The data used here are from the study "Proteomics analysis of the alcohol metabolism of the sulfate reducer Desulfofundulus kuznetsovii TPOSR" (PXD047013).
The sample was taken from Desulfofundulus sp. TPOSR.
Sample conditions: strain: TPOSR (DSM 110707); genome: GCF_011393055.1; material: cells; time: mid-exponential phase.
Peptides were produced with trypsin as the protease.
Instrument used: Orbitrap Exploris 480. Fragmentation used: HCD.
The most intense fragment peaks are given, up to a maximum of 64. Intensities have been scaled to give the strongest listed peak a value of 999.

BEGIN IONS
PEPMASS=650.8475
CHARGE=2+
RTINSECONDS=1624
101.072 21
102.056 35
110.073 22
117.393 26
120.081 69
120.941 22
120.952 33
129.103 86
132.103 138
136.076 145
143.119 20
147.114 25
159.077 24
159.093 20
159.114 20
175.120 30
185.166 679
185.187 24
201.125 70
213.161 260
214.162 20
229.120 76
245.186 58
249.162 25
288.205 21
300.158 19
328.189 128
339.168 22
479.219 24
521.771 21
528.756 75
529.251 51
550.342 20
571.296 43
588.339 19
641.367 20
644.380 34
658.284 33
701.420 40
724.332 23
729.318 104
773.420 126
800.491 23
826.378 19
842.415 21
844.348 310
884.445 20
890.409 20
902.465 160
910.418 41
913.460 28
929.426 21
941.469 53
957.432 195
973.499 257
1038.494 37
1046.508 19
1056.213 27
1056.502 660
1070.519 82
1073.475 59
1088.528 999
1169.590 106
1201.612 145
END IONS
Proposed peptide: VLDAEERGADIL
P(correct): 99%
Elemental formula: C55H93N15O21
Intensity explained: 70%
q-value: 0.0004
From protein: Fe-S oxidoreductase (SAMN02745219_03061, A0A1M6L5A7)
Observed mass: 1299.680 Da
Assignments:
102.056  imm E
132.103  y1
185.166  a2
201.125  internal LD-CO
213.161  b2
214.162  b2 iso1
229.120  internal LD
245.186  y2
300.158  internal LDA
328.189  b3
528.756  b10 2+
644.380  y6
773.420  y7
884.445  y8-H2O
902.465  y8
941.469  b9
973.499  y9
1038.494  b10-H2O
1056.502  b10
1070.519  y10-H2O
1088.528  y10
1169.590  b11
1201.612  y11